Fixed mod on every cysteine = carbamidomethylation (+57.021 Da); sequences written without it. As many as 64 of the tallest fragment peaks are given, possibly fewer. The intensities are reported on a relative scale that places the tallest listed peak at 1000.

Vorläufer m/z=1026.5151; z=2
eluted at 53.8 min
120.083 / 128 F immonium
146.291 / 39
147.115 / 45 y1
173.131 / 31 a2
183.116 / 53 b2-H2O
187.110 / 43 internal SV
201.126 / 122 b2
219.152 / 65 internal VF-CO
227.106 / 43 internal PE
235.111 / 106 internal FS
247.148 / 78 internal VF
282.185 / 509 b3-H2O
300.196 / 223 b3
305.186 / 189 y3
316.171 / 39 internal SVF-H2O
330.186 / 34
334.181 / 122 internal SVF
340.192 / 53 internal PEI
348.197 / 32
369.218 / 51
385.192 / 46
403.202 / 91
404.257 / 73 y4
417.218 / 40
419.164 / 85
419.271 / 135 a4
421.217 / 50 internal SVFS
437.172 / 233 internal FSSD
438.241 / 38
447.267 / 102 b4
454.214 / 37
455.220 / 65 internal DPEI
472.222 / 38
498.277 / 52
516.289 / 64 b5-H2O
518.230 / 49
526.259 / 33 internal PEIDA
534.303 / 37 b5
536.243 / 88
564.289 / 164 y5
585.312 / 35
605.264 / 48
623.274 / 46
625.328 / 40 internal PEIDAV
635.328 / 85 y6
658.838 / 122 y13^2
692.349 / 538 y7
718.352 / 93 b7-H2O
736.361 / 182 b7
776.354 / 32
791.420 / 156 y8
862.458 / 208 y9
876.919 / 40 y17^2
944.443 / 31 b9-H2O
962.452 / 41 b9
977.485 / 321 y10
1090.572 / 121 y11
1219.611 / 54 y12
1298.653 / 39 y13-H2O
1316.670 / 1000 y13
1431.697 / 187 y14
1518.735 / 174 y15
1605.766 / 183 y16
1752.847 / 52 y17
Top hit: ISVFSSDPEIDAVGACVGTK
Probability correct: 0.99
Cleavages seen: 17 of 19; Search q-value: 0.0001; Source protein: Transcription termination/antitermination protein NusA (nusA, A0A1D2LU93); Residues: 235-254; Protein's organism: Brochothrix thermosphacta

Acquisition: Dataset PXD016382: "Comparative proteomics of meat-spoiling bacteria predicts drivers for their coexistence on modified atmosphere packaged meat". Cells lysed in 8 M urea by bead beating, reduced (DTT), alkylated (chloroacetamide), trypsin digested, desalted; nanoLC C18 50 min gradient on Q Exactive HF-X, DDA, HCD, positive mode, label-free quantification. Proteolysis was carried out with trypsin. These are HCD spectra acquired on Q Exactive HF-X.